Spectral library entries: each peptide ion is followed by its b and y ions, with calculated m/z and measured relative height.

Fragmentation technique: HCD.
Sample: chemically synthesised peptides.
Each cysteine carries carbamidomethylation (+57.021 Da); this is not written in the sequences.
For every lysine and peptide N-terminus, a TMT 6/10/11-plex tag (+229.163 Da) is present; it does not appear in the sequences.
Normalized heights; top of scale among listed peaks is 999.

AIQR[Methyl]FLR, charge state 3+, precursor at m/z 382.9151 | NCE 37
m=175.119;h=999 "y1"
m=218.139;h=30 "y3^2+"
m=288.203;h=270 "y2"
m=301.207;h=899 "b1"
m=303.198;h=20 "y4^2+"
m=356.737;h=519 "b4^2+"
m=367.227;h=60 "y5^2+"
m=414.291;h=649 "b2"
m=423.769;h=180 "y6^2+"
m=430.271;h=140 "b5^2+"
m=435.271;h=609 "y3"
m=542.350;h=260 "b3"

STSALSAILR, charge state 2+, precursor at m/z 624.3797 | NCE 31
m=175.119;h=819 "y1"
m=288.203;h=80 "y2"
m=317.202;h=260 "b1"
m=401.287;h=30 "y3"
m=418.250;h=120 "b2"
m=472.324;h=60 "y4"
m=505.282;h=80 "b3"
m=559.356;h=120 "y5"
m=576.319;h=240 "b4"
m=672.440;h=90 "y6"
m=689.403;h=310 "b5"
m=743.477;h=130 "y7"
m=776.435;h=270 "b6"
m=830.509;h=280 "y8"
m=847.472;h=999 "b7"
m=931.557;h=410 "y9"
m=960.556;h=789 "b8"
m=1073.640;h=500 "b9"

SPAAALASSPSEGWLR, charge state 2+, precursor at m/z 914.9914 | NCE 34
m=175.119;h=260 "y1"
m=288.203;h=80 "y2"
m=317.202;h=999 "b1"
m=485.292;h=200 "b3"
m=531.304;h=340 "y4"
m=556.329;h=280 "b4"
m=627.366;h=420 "b5"
m=660.346;h=70 "y5"
m=740.450;h=310 "b6"
m=747.378;h=40 "y6"
m=756.894;h=70 "y15^2+"
m=811.488;h=240 "b7"
m=844.431;h=210 "y7"
m=898.520;h=140 "b8"
m=931.463;h=100 "y8"
m=985.552;h=200 "b9"
m=1018.495;h=250 "y9"
m=1089.532;h=390 "y10"
m=1202.616;h=220 "y11"
m=1273.654;h=260 "y12"
m=1298.679;h=110 "b12"
m=1344.691;h=130 "y13"
m=1415.728;h=60 "y14"
m=1512.781;h=659 "y15"
m=1654.864;h=60 "b15"

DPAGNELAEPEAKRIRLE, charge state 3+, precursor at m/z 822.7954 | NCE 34
m=148.060;h=20 "y1"
m=345.197;h=999 "b1"
m=417.246;h=20 "y3"
m=442.250;h=20 "b2"
m=513.287;h=40 "b3"
m=530.330;h=30 "y4"
m=557.867;h=90 "y7^2+"
m=570.308;h=40 "b4"
m=670.914;h=330 "y9^2+"
m=684.351;h=50 "b5"
m=770.954;h=10 "y11^2+"
m=813.394;h=110 "b6"
m=827.496;h=50 "y12^2+"
m=892.017;h=10 "y13^2+"
m=926.478;h=40 "b7"
m=969.028;h=20 "b14^2+"
m=977.550;h=30 "y15^2+"
m=997.515;h=50 "b8"
m=1013.068;h=10 "y16^2+"
m=1061.594;h=360 "y17^2+"
m=1114.726;h=10 "y7"
m=1126.558;h=60 "b9"
m=1340.821;h=20 "y9"

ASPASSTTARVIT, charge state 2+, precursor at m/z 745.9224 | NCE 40
m=120.066;h=30 "y1"
m=233.150;h=50 "y2"
m=301.207;h=999 "b1"
m=388.239;h=819 "b2"
m=488.319;h=70 "y4"
m=556.329;h=270 "b4"
m=559.356;h=80 "y5"
m=580.317;h=779 "b10^2+"
m=629.851;h=320 "b11^2+"
m=643.361;h=310 "b5"
m=660.404;h=80 "y6"
m=686.393;h=160 "b12^2+"
m=730.393;h=220 "b6"
m=761.452;h=40 "y7"
m=831.441;h=220 "b7"
m=848.484;h=90 "y8"
m=932.489;h=130 "b8"
m=935.516;h=80 "y9"
m=1003.526;h=140 "b9"
m=1006.553;h=60 "y10"
m=1103.605;h=390 "y11"
m=1190.638;h=260 "y12"

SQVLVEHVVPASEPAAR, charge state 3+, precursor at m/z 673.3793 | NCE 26
m=175.119;h=20 "y1"
m=399.709;h=50 "y8^2+"
m=414.246;h=70 "y4"
m=449.243;h=20 "y9^2+"
m=511.795;h=869 "b7^2+"
m=544.329;h=30 "b3"
m=561.329;h=879 "b8^2+"
m=567.307;h=60 "y11^2+"
m=610.864;h=749 "b9^2+"
m=630.321;h=30 "y6"
m=631.828;h=10 "y12^2+"
m=657.413;h=60 "b4"
m=701.358;h=30 "y7"
m=756.482;h=80 "b5"
m=798.410;h=999 "y8"
m=802.946;h=30 "b13^2+"
m=885.524;h=250 "b6"
m=897.479;h=370 "y9"
m=996.547;h=100 "y10"
m=1022.583;h=20 "b7"
m=1121.652;h=10 "b8"
m=1133.606;h=20 "y11"
m=1220.720;h=20 "b9"